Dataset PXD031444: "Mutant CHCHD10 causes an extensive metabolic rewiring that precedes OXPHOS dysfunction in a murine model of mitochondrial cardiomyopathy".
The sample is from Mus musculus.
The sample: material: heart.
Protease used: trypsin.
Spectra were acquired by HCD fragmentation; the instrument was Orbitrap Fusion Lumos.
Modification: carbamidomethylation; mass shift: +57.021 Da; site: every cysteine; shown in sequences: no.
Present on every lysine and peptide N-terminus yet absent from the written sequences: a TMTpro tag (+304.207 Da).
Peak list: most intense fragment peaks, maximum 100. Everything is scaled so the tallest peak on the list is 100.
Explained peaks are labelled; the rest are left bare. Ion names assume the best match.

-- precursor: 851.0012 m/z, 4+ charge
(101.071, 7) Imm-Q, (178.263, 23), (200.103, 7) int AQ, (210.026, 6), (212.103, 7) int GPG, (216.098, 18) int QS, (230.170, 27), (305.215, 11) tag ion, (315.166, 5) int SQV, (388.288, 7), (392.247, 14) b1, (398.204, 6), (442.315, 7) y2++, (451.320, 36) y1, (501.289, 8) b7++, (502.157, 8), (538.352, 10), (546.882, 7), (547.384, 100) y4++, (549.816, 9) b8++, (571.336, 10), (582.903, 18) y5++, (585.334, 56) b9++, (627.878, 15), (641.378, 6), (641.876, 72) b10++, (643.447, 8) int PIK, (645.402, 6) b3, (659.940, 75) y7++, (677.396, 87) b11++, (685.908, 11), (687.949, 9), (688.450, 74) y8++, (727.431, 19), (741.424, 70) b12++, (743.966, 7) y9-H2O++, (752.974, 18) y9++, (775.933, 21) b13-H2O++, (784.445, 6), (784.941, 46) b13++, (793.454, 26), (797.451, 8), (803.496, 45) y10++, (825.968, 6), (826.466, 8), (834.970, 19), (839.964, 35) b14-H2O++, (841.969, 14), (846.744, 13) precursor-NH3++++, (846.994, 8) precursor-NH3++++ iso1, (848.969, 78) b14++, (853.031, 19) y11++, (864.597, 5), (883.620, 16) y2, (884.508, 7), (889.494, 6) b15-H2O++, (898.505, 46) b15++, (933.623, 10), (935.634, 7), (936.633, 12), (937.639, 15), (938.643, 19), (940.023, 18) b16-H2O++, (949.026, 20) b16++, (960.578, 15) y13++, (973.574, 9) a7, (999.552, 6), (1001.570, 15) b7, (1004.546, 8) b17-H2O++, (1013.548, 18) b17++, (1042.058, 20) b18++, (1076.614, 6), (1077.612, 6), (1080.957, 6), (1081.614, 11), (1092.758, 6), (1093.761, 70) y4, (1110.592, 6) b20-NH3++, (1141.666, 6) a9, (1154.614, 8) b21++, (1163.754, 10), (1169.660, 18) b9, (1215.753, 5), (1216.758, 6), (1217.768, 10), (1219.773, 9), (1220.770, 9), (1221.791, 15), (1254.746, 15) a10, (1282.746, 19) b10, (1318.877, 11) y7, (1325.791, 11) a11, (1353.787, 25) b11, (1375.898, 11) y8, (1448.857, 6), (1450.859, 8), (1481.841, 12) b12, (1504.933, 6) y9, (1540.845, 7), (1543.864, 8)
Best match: SPRPTSAPAIAQSQVTEGPGAPIKK
Confidence: 99%
Modifications: only the fixed ones | Calculated monoisotopic mass: 3399.9660 Da | Intensity explained: 75% | Bonds covered: 18 of 24 | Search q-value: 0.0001 | From protein: Protein 4.1 (Epb41, P48193) | Organism: Mus musculus | Order not fixed by the main ion series: P2-R3, P4-A7, P19-G20, P22-I23